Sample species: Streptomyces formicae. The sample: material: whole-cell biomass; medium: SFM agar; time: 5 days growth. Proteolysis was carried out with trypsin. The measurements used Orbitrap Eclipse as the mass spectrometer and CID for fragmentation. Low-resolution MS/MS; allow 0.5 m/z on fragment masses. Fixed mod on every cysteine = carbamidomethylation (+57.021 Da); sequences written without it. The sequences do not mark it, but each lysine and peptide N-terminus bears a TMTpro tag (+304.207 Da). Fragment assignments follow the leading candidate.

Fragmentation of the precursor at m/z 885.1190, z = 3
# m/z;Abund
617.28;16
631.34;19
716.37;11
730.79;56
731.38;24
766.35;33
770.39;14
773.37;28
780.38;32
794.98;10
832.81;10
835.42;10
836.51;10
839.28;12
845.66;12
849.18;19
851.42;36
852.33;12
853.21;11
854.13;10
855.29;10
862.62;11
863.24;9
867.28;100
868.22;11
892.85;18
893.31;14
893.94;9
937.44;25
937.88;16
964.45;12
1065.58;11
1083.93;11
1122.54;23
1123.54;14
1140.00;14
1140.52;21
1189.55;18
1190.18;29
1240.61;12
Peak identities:
* 617.28 = y5
* 780.38 = y6 +Y
* 851.42 = y7 +A
* 964.45 = y8 +I
* 1065.58 = y9 +T
* 1122.54 = y10 +G
* 730.79 = b11²⁺
* 766.35 = b12²⁺ +A
* 794.98 = b13²⁺ +G
* 845.66 = b14²⁺ +T
* 937.44 = b16²⁺ +IA
* 1083.93 = b18²⁺ +YE
* 1140.52 = b19²⁺ +I
* 1189.55 = b20²⁺ +V
* 836.51 = b14-H2O²⁺
* 892.85 = b15-H2O²⁺
* 852.33 = y7 13C
* 1123.54 = y10 13C
Call: GEPTAEDWAQAAGTIAYEIVTR
Confidence: 90%
Molecular formula: C111[13C]7H182N28[15N]2O39
Bond coverage: 10 of 21
Protein's organism: Streptomyces formicae
Residues whose order the peaks leave open: G1-A11, T21-R22